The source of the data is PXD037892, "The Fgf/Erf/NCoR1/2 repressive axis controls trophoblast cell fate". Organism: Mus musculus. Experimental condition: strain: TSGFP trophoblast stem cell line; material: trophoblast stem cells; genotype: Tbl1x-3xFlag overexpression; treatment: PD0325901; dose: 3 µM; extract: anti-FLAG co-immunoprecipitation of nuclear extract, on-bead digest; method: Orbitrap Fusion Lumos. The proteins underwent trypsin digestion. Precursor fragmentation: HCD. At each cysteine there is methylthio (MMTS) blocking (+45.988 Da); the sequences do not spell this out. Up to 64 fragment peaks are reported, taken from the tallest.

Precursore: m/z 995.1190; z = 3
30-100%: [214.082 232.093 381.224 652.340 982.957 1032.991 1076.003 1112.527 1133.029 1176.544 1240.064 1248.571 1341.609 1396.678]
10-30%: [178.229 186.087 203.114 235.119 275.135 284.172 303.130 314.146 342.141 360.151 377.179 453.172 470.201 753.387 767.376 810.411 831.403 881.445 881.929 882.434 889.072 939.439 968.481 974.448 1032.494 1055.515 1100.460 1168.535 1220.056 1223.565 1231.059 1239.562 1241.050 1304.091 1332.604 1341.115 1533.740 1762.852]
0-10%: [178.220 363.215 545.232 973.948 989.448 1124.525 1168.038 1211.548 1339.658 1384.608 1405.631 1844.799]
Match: SSGAGQGSSNSVSDTGAHGVQGSSAGTPSSPHK - 99%
Calculated mass: 2982.3300 Da | Intensity explained: 89% | Bond coverage: 25 of 32 | Source protein: Histone-lysine N-methyltransferase SETD5 (Setd5, Q5XJV7) | Location: 1095-1127 | Residues whose order the peaks leave open: S1-G3, G16-A17, V20-Q21, P28-S30, H32-K33
Identified fragments: {"186.087": "int. GQ", "214.082": "b3-H2O", "232.093": "b3", "235.119": "int. PH", "275.135": "a4", "284.172": "y2", "303.130": "b4", "314.146": "int. GAGQ", "342.141": "b5-H2O", "360.151": "b5", "363.215": "y3-H2O", "381.224": "y3", "470.201": "b6-H2O", "545.232": "b7", "652.340": "y6", "753.387": "y7", "767.376": "y16++", "810.411": "y8", "831.403": "y18++", "881.445": "y9", "881.929": "y19++", "882.434": "y19++ M+1", "939.439": "y20++", "968.481": "y10", "973.948": "y21-H2O++", "974.448": "y21-NH3++", "982.957": "y21++", "989.448": "precursor-NH3+++", "1032.494": "y22++", "1032.991": "y22++ M+1", "1055.515": "y11", "1076.003": "y23++", "1112.527": "y12", "1124.525": "y24-NH3++", "1133.029": "y24++", "1168.038": "y25-NH3++", "1168.535": "y25-NH3++ M+1", "1176.544": "y25++", "1211.548": "y26-NH3++", "1220.056": "y26++", "1223.565": "y13-NH3", "1239.562": "y27-H2O++", "1240.064": "y27-NH3++", "1248.571": "y27++", "1304.091": "y28-NH3++", "1332.604": "y29-NH3++", "1339.658": "y14", "1341.115": "y29++", "1341.609": "y29++ M+1", "1396.678": "y15", "1533.740": "y16", "1762.852": "y19"}